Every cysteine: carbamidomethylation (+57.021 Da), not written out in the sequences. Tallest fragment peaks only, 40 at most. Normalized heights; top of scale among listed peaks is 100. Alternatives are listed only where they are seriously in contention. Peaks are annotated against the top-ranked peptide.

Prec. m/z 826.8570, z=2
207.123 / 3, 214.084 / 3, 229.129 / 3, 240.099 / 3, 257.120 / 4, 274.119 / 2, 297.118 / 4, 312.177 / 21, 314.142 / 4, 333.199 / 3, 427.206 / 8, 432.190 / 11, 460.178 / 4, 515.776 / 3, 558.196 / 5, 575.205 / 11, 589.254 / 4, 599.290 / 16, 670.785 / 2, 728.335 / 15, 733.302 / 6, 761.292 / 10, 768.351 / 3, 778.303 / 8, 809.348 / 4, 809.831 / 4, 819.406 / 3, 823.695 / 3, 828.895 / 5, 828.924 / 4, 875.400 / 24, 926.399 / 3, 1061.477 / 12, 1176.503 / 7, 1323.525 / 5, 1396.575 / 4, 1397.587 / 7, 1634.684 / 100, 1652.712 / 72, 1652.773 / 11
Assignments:
312.177 y2
427.206 y3
599.290 y5
728.335 y6
875.400 y7
1061.477 y8
1176.503 y9
1396.575 y11
257.120 b2
314.142 b3
778.303 b6
240.099 b2-NH3
297.118 b3-NH3
460.178 b4-NH3
575.205 b5-NH3
761.292 b6-NH3
1323.525 b11-H2O
229.129 a2
1652.712 p
1397.587 y11 13C
Match: QQGYDWFETADHR (prob. 99%)
Modified residues: none; Chemical formula: C73H97N21O24; Precursor mass error: -1.3 ppm; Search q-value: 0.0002; From protein: DUF4136 domain-containing protein (CCNA_00124, A0A0H3C597); Organism: Caulobacter vibrioides; Order not fixed by the main ion series: T9-A10, H12-R13

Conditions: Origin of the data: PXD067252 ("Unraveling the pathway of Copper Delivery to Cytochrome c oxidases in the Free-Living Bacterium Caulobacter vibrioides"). The sample is from Caulobacter vibrioides NA1000. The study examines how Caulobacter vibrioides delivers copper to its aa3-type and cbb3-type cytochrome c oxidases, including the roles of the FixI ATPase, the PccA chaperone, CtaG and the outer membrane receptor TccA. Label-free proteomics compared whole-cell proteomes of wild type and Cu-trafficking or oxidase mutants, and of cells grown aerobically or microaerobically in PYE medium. Sample conditions: strain: NA1000; material: whole cells. Proteins were subjected to digestion with trypsin. Instrument of acquisition: timsTOF Pro.